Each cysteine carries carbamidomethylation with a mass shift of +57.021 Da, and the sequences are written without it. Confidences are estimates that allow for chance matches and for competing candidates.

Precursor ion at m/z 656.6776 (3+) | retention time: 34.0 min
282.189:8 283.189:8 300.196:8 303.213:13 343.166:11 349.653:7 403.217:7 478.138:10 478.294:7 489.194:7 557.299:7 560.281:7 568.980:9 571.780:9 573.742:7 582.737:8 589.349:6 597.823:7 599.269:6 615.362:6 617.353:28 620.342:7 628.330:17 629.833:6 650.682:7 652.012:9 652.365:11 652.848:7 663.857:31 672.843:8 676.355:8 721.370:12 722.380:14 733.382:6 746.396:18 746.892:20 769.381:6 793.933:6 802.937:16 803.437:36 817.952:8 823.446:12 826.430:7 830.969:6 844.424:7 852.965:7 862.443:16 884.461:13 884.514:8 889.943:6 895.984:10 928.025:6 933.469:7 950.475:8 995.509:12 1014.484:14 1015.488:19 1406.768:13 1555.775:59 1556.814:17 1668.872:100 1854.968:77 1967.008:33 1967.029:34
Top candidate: ISVLNDALKSM(+15.99)YNAEKR
Estimated probability: 99%
Lower-ranked matches: none
Modified residues: oxidation on M11
Formula: C84H142N24O28S
Calculated mass: 1967.0146 Da
Explained intensity: 47%
Protein match: Small ribosomal subunit protein uS8z/uS8w (RPS15AA, P42798)
Location: 4-20
Species: Arabidopsis thaliana
Annotated peaks:
282.189 8 b3-H2O+
283.189 8 unknown
300.196 8 b3+
303.213 13 y2+
343.166 11 internal LND
349.653 7 unknown
403.217 7 unknown
478.138 10 unknown
478.294 7 unknown
489.194 7 unknown
557.299 7 unknown
560.281 7 unknown
568.980 9 unknown
571.780 9 y9++
573.742 7 unknown
582.737 8 unknown
589.349 6 unknown
597.823 7 unknown
599.269 6 unknown
615.362 6 unknown
617.353 28 y5+
620.342 7 unknown
628.330 17 y10++
629.833 6 unknown
650.682 7 prec-H2O+++
652.012 9 unknown
652.365 11 unknown
652.848 7 unknown
663.857 31 y11++
672.843 8 unknown
676.355 8 b12++
721.370 12 y12++
722.380 14 unknown
733.382 6 b13++
746.396 18 unknown
746.892 20 unknown
769.381 6 y13-H2O++
793.933 6 unknown
802.937 16 unknown
803.437 36 unknown
817.952 8 unknown
823.446 12 unknown
826.430 7 y14-NH3++
830.969 6 unknown
844.424 7 unknown
852.965 7 unknown
862.443 16 unknown
884.461 13 y15++
884.514 8 unknown
889.943 6 unknown
895.984 10 unknown
928.025 6 unknown
933.469 7 unknown
950.475 8 unknown
995.509 12 unknown
1014.484 14 y8+
1015.488 19 unknown
1406.768 13 unknown
1555.775 59 y13+
1556.814 17 unknown
1668.872 100 y14+
1854.968 77 y16+
1967.008 33 unknown
1967.029 34 unknown

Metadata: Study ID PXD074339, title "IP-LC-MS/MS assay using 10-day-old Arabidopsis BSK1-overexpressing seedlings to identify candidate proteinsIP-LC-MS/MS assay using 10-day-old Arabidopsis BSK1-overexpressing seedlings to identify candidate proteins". The sample was prepared from Arabidopsis thaliana. Sample conditions: material: seedlings; time: 10 days; extract: anti-GFP immunoprecipitation. The proteins underwent trypsin digestion. Note that the data were acquired on timsTOF Pro with CID fragmentation.